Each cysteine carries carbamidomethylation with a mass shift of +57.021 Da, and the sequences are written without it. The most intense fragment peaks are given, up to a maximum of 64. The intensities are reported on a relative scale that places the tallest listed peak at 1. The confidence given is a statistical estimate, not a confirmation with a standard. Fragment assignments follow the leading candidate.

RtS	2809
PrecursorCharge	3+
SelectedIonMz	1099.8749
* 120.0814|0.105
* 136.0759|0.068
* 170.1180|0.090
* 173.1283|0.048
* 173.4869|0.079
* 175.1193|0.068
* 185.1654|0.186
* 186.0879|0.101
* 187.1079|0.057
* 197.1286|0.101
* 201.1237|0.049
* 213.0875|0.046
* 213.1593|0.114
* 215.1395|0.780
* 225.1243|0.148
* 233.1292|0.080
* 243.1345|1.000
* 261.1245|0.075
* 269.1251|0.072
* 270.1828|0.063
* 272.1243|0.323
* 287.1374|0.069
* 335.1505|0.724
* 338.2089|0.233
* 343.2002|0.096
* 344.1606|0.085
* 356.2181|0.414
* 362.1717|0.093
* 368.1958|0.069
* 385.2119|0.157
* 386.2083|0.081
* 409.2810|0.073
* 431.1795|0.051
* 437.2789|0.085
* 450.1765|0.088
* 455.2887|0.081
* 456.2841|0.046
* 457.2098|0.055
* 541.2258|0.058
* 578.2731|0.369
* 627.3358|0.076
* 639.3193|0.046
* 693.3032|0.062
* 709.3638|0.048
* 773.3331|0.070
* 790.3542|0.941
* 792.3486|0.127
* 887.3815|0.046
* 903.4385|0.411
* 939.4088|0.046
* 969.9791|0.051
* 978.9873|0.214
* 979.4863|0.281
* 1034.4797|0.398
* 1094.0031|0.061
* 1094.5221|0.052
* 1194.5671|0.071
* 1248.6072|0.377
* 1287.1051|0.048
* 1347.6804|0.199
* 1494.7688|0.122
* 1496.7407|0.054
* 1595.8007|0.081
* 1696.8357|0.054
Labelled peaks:
- y1, 175.12
- y2, 335.15
- y3, 450.18
- y4, 578.27
- y5, 693.30
- y6, 790.35
- y7, 903.44
- y8, 1034.48
- y9, 1248.61
- y10, 1347.68
- y11, 1494.77
- y12, 1595.80
- y13, 1696.84
- y15^2, 978.99
- y17^2, 1094.00
- b2, 243.13
- b3, 356.22
- b4, 455.29
- b6, 627.34
- y6-17, 773.33
- y15-18^2, 969.98
- b2-18, 225.12
- b3-18, 338.21
- b4-18, 437.28
- a2, 215.14
- int TV-28, 173.13
- int LV-28, 185.17
- int GQ, 186.09
- int TV, 201.12
- int DP, 213.09
- int LV, 213.16
- int PY-28, 233.13
- int PY, 261.12
- int GQT-18, 269.13
- int LVG, 270.18
- int VGD, 272.12
- int GQT, 287.14
- int PYT-18, 344.16
- int PYT, 362.17
- int LVGD, 385.21
- int TVDD, 431.18
- int MLPD, 457.21
- Imm-F, 120.08
- Imm-Y, 136.08
- y15^2 iso1, 979.49
Sequence: EILVGDVGQTVDDPYTTFVK[hydroxyisobutyryl]MLPDKDCR 0.90
PTMs: hydroxyisobutyrylation on K20 | Calculated mass: 3296.5945 Da | Share of listed intensity explained: 88% | Species: Mus musculus | Observed mass: 3296.603 Da

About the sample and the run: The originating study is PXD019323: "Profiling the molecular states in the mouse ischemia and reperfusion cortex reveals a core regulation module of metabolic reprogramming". Sampled organism(s): Mus musculus. Digestion protease: trypsin. Which instrument and fragmentation? Q Exactive Plus and HCD.